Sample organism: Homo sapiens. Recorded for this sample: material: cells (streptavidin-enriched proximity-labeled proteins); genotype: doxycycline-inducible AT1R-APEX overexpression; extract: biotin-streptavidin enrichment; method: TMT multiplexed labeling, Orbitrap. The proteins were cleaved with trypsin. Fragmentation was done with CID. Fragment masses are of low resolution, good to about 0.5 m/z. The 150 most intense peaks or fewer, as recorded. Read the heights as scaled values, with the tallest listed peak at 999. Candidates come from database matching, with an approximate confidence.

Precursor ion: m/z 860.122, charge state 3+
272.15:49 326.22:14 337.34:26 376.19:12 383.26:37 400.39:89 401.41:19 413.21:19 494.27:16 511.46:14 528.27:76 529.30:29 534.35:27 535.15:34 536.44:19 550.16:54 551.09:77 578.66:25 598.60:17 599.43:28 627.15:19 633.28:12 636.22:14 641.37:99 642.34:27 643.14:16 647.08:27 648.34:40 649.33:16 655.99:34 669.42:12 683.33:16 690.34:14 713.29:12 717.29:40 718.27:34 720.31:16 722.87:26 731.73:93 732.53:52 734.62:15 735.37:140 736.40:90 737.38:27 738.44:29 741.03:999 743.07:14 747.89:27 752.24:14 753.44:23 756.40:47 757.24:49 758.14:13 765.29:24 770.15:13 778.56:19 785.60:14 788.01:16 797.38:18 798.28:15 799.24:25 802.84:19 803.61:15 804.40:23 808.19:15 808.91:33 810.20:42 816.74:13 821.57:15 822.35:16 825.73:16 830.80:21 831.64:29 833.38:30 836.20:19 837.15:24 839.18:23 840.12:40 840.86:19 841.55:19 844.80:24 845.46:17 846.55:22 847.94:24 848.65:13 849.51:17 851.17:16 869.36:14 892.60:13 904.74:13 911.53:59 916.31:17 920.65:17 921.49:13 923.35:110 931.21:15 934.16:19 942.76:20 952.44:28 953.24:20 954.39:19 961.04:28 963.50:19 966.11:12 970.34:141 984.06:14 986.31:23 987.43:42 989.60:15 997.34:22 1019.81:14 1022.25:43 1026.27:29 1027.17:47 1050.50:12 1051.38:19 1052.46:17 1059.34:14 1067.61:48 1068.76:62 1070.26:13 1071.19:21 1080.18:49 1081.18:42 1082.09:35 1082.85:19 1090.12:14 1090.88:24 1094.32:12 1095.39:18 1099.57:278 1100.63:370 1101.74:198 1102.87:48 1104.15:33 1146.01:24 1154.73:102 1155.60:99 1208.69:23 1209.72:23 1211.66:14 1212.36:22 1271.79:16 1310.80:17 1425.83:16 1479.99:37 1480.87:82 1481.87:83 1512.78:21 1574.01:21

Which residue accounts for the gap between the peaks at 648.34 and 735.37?
The match is serine (S): gap 87.03, residue mass 87.03.

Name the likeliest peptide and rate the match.
(+229.16)-TMWSPPGIPLDSPTEVLQQPR (prob. 99%)

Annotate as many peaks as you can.
* 272.15 = y2+
* 400.39 = y3+
* 528.27 = y4+
* 641.37 = y5+
* 970.34 = y8+
* 1067.61 = y9+
* 648.34 = b3+
* 735.37 = b4+
* 1099.57 = b8+
* 756.40 = b12++
* 731.73 = y13-H2O++ or y13-NH3++
* 401.41 = y3+ M+1
* 529.30 = y4+ M+1
* 642.34 = y5+ M+1
* 649.33 = b3+ M+1

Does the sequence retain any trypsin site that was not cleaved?
Missed cleavages: none.